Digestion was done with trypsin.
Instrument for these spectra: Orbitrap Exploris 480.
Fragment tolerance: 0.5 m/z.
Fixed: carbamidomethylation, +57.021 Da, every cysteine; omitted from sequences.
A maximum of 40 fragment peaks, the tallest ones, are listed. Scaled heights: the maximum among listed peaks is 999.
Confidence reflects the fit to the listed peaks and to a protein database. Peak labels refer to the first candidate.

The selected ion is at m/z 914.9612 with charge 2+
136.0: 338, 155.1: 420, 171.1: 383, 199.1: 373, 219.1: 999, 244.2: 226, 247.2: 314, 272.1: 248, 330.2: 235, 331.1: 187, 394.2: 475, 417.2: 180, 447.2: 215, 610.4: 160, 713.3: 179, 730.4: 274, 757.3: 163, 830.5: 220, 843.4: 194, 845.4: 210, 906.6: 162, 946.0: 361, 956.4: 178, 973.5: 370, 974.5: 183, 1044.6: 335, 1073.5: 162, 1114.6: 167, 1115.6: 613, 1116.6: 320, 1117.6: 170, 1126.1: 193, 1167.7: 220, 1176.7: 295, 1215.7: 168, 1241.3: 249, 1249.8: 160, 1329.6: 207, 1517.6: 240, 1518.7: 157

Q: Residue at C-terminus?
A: Lysine, i.e. K.

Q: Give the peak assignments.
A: 136.0 = imm. Y, 171.1 = a2, 199.1 = b2, 447.2 = y4, 610.4 = y5, 757.3 = y6, 956.4 = y8-NH3, 973.5 = y8, 974.5 = y8 iso1, 1044.6 = y9, 1115.6 = y10, 1116.6 = y10 iso1, 1329.6 = y12, 1517.6 = y14, 1518.7 = y14 iso1

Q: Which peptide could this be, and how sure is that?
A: VVIGMDVAASEFYGKDK
Conf.: very high
Next best: -

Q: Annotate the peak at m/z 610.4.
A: The peak at m/z 610.4 is the ion y5, which here means the last 5 residues (YGKDK), charge 1+.

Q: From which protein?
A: Enolase (PGH1, P26300), residues 245 to 261; the same sequence is also encoded elsewhere (other genes: 2).